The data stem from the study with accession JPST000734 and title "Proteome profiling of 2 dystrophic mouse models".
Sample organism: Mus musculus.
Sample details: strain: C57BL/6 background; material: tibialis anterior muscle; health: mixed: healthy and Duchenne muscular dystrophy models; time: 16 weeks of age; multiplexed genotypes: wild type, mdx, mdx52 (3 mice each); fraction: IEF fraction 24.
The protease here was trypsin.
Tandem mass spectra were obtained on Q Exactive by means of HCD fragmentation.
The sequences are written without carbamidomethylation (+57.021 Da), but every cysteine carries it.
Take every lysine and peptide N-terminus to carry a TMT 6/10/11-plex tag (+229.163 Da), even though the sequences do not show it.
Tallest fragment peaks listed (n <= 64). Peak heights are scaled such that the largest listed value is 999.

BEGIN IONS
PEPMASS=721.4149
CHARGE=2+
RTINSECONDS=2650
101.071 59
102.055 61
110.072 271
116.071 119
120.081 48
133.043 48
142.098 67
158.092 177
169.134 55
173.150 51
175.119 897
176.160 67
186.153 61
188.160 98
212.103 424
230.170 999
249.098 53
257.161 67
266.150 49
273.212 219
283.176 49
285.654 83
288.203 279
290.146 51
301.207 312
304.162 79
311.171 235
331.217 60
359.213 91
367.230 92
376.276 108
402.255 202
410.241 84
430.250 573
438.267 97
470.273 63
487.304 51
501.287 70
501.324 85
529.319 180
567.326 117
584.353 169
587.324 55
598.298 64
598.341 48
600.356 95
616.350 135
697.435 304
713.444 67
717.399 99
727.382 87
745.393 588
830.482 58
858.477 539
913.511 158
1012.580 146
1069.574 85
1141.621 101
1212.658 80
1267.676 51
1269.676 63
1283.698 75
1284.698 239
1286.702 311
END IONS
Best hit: AEVSELPNVVR
Probability: 99%
PTMs: only the fixed ones; Elemental formula: C60[13C]4H109N16[15N]O20; Precursor mass error: +0.9 ppm; Share of listed intensity explained: 69%; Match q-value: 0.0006; Protein's organism: Mus musculus; Precursor neutral mass: 1440.815 Da; Order not fixed by the main ion series: none
Ions assigned:
- imm E, 102.055
- y1-17, 158.092
- y1, 175.119
- internal PN, 212.103
- cleaved tag, 230.170
- y2-17, 257.161
- a1, 273.212
- b1, 301.207
- internal PNV, 311.171
- a2, 402.255
- internal PNVV, 410.241
- b2, 430.250
- y4-17, 470.273
- y4, 487.304
- a3, 501.324
- b3, 529.319
- y5-17, 567.326
- y5, 584.353
- b4-18, 598.341
- b4, 616.350
- y6, 697.435
- a5, 717.399
- b5-18, 727.382
- b5, 745.393
- a6, 830.482
- b6, 858.477
- y8, 913.511
- y9, 1012.580
- b8, 1069.574
- y10, 1141.621